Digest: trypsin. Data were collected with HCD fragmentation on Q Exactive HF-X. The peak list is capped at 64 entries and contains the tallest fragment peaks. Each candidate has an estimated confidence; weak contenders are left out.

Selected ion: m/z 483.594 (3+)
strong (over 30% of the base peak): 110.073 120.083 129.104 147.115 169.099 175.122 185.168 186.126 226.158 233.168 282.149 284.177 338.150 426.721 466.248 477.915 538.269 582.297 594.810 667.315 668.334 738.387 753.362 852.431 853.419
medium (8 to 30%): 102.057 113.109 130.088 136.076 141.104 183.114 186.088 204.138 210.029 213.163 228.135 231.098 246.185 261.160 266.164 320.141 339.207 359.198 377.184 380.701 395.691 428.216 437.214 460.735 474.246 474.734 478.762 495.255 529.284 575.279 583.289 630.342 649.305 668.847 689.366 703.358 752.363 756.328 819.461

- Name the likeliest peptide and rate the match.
  IFMTHGHLHEVK
Estimated confidence: 99%

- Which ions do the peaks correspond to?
  129.104 (y1-H2O), 147.115 (y1), 668.334 (y11^2+), 110.073 (immonium H), 120.083 (immonium F), 233.168 (a2), 594.810 (y10^2+), 477.915 (parent-NH3^3+), 130.088 (y1-NH3), 478.762 (y8^2+), 102.057 (immonium E), 495.255 (y4-NH3), 246.185 (y2), 819.461 (y7), 529.284 (y9^2+), 261.160 (b2)